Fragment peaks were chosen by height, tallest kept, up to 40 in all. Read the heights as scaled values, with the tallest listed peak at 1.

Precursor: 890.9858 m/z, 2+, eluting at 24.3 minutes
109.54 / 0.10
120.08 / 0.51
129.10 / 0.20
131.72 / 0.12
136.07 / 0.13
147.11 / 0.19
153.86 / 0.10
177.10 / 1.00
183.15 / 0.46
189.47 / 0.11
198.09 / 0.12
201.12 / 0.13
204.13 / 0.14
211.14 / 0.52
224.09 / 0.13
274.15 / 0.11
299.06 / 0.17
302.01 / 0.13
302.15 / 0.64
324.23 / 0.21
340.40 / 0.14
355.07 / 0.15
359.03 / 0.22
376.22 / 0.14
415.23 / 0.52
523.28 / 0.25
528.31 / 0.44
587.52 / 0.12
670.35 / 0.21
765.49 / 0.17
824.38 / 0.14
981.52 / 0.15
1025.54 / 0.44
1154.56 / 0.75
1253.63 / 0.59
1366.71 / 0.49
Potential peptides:
* [+57.0215]-FPIIVEGANLFFTQK (0.70)
Peaks accounted for:
120.08 → imm(F)
129.10 → y1-H2O+
147.11 → y1+
177.10 → a1+
183.15 → int(PI-CO)
211.14 → int(PI)
274.15 → a2+
302.15 → b2+
324.23 → int(PII)
376.22 → y3+
415.23 → b3+
523.28 → y4+
528.31 → b4+
670.35 → y5+
1025.54 → y9+
1154.56 → y10+
1253.63 → y11+
1366.71 → y12+

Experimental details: The study covers Dictyostelium discoideum and Salmonella enterica subsp. enterica serovar Typhimurium str. 14028S. Recorded for this sample: fraction: gel slice 3. The proteins were cleaved with trypsin. Precursors were fragmented using HCD; instrument: Q Exactive.